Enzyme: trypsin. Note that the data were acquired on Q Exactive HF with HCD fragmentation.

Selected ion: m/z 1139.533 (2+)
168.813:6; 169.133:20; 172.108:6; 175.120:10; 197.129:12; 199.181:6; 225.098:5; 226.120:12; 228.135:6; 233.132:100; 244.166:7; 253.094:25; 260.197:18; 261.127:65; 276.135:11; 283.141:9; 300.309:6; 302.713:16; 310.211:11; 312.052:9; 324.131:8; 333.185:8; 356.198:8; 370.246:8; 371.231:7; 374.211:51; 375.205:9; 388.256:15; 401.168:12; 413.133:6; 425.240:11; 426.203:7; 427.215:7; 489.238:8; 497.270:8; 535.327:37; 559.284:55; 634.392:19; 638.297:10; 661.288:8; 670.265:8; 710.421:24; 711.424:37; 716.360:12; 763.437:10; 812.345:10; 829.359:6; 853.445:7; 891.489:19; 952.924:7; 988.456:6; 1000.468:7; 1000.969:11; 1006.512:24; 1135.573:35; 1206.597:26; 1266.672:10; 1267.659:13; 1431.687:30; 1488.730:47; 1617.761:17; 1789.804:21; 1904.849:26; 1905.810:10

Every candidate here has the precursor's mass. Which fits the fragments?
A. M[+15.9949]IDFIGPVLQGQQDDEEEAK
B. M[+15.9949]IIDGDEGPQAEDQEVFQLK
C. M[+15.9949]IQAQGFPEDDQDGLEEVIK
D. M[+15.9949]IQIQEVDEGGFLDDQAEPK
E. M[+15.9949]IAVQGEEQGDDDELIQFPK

Choice B, M[+15.9949]IIDGDEGPQAEDQEVFQLK. Looking at matched b and y ions, we get 1 for A, 19 for B, 2 for C, 2 for D and 3 for E.

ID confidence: confident
Explained peaks: 197.129 -> b2-64; 226.120 -> internal PQ; 233.132 -> a2; 260.197 -> y2; 261.127 -> b2; 276.135 -> internal FQ; 283.141 -> internal GPQ; 310.211 -> b3-64; 356.198 -> b3-18; 370.246 -> y3-18; 371.231 -> y3-17; 374.211 -> b3; 375.205 -> internal VFQ; 388.256 -> y3; 401.168 -> internal IDGD; 425.240 -> b4-64; 489.238 -> b4; 535.327 -> y4; 634.392 -> y5; 661.288 -> b6; 716.360 -> y12^2; 763.437 -> y6; 891.489 -> y7; 952.924 -> y17^2; 1000.468 -> y18-18^2; 1000.969 -> y18-17^2; 1006.512 -> y8; 1135.573 -> y9; 1206.597 -> y10; 1488.730 -> y13; 1617.761 -> y14; 1789.804 -> y16; 1904.849 -> y17